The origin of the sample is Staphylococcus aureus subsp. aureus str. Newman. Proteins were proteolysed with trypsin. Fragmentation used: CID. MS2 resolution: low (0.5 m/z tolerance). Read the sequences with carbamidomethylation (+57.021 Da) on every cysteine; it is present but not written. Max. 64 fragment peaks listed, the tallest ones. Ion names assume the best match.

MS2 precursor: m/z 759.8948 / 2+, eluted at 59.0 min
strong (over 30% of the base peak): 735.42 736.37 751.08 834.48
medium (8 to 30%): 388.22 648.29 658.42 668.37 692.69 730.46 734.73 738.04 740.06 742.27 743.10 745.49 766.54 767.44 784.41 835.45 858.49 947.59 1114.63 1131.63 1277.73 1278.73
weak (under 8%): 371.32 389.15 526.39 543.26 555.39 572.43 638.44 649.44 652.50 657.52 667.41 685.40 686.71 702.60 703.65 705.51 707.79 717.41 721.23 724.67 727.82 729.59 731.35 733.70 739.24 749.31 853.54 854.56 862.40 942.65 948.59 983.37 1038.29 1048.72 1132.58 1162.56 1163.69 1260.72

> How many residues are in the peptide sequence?
Residues: 14.

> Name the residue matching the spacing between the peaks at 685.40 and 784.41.
The two peaks differ by 99.01; this matches valine (V), residue mass 99.07.

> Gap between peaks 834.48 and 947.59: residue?
Delta = 113.11; match: leucine or isoleucine (L/I) (residue mass 113.08).

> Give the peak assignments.
388.22 (y4); 648.29 (y6); 735.42 (y7); 834.48 (y8); 947.59 (y9); 1048.72 (y10); 1162.56 (y11); 1277.73 (y12); 572.43 (b5); 685.40 (b6); 784.41 (b7); 1131.63 (b10); 371.32 (y4-NH3); 717.41 (y7-H2O); 1260.72 (y12-NH3); 555.39 (b5-NH3); 667.41 (b6-H2O); 668.37 (b6-NH3); 766.54 (b7-H2O); 767.44 (b7-NH3); 853.54 (b8-H2O); 854.56 (b8-NH3); 1114.63 (b10-NH3); 657.52 (a6); 751.08 (precursor-H2O^2); 389.15 (y4 isotope); 649.44 (y6 isotope); 736.37 (y7 isotope); 835.45 (y8 isotope); 948.59 (y9 isotope); 1132.58 (b10 isotope); 1278.73 (y12 isotope)

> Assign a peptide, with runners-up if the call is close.
LQDNTLVSPYPGSK
Probability correct: 99%
Lower-ranked matches: nothing close

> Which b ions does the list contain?
b5, b6, b7 and b10.

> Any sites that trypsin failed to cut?
Missed sites: 0.

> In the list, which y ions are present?
y4, y6, y7, y8, y9, y10, y11 and y12.

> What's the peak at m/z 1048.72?
m/z 1048.72, ion y10, the last 10 residues (TLVSPYPGSK), charge 1+.